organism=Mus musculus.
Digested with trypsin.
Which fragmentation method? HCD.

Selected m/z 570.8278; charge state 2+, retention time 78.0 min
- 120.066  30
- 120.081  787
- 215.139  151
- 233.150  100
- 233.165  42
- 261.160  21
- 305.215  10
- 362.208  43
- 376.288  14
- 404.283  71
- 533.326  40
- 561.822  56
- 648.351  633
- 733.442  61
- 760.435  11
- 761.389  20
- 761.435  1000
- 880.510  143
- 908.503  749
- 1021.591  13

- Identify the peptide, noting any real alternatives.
    [TMTpro]-VEDLFLT, 0.99

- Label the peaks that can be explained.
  {"y1+": 120.07, "y2+": 233.15, "b1+": 404.28, "b2+": 533.33, "b3+": 648.35, "b4+": 761.44, "b5+": 908.50, "b6+": 1021.59, "y2-H2O+": 215.14, "y3-H2O+": 362.21, "a1+": 376.29, "a4+": 733.44, "a5+": 880.51, "precursor-H2O++": 561.82, "internal LF-CO": 233.17, "internal LF": 261.16, "immonium F": 120.08, "whole tag": 305.22}

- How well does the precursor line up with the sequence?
  From the calculated m/z, 570.8272, an error of +1.0 ppm follows.